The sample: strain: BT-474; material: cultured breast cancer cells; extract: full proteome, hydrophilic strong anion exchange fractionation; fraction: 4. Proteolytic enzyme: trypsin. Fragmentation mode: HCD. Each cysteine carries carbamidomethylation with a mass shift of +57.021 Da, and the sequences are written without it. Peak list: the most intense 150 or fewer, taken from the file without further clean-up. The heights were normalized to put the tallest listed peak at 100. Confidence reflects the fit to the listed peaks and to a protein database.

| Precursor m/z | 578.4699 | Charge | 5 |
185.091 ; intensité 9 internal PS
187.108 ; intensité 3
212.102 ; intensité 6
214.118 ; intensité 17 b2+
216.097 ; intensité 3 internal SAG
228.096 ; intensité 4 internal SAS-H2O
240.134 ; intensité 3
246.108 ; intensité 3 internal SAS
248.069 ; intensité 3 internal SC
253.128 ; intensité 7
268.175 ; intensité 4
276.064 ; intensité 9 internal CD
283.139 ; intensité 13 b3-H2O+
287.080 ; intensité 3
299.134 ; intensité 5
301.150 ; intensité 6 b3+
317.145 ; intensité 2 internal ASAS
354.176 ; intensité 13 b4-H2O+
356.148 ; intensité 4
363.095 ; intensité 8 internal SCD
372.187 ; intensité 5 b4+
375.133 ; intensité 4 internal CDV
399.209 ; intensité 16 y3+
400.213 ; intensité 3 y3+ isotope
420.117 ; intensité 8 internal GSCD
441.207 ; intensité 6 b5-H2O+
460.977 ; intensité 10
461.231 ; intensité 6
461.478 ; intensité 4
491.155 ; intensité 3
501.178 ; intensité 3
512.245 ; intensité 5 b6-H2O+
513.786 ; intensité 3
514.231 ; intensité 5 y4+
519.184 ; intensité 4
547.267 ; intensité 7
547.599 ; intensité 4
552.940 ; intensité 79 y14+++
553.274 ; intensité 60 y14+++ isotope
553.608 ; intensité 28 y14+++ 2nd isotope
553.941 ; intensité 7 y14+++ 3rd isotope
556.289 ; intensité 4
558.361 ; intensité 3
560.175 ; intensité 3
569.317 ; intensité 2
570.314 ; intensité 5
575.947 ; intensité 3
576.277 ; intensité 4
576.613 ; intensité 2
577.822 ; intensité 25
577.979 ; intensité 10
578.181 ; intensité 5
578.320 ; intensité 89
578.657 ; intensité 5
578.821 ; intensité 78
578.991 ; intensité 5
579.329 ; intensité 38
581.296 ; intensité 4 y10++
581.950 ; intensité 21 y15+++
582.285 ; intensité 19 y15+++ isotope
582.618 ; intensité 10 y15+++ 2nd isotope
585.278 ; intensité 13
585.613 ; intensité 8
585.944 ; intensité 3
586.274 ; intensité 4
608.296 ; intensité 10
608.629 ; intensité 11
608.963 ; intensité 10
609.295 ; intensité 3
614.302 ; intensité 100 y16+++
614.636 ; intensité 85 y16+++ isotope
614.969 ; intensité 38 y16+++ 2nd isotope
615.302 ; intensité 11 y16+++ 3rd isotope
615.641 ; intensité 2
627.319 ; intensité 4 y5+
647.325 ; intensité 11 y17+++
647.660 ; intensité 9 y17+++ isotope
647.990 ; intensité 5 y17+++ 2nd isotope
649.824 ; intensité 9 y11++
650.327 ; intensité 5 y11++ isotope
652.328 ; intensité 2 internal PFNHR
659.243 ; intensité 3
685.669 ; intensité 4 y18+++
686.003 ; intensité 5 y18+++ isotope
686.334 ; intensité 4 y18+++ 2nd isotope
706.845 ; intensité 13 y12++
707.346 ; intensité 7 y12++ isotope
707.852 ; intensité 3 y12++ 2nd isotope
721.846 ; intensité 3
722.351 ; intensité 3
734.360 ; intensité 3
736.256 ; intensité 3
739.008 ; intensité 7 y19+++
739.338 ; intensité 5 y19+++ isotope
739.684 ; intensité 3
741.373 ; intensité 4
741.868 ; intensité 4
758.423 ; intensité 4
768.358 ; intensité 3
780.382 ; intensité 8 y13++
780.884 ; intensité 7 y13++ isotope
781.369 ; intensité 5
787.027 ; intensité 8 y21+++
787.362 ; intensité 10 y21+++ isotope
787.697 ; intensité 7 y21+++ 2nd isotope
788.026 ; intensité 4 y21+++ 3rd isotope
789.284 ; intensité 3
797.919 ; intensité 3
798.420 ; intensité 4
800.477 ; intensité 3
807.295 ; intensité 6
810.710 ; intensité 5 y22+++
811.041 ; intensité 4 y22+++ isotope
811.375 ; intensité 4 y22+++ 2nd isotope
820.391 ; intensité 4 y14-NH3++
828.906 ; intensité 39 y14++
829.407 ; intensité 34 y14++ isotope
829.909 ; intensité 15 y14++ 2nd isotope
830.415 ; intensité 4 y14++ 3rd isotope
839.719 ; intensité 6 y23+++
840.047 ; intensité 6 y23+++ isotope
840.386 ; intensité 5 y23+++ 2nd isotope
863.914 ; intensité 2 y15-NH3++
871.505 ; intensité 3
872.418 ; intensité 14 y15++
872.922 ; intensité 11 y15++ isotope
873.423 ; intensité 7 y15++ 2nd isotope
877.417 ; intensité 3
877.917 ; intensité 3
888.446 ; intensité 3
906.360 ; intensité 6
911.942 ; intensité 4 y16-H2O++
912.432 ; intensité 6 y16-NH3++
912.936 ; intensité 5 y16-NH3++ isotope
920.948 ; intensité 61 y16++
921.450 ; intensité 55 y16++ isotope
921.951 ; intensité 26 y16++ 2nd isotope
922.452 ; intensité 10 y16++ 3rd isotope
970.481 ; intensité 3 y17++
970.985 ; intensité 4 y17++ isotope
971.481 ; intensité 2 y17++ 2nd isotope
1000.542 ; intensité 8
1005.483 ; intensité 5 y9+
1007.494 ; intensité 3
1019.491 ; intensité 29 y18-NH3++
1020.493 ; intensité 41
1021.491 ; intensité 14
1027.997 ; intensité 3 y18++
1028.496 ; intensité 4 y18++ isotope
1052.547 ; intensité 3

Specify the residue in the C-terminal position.
Arginine (R).

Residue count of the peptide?
Its length is 27 residues.

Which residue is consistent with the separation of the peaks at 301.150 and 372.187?
Taking the difference yields 71.037, in agreement with alanine (A), residue mass 71.037.

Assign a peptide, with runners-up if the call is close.
1. [+43.0058]-VASASAGSCDVPSPFNHRPGSHLDSHR | 99%

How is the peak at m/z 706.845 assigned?
At m/z 706.845 the ion is y12++, which denotes the last 12 residues (NHRPGSHLDSHR), charge 2+.

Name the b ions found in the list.
b2, b3 and b4.

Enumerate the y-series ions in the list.
y3, y4, y5, y9, y10, y11, y12, y13, y14, y15, y16, y17, y18, y19, y21, y22 and y23.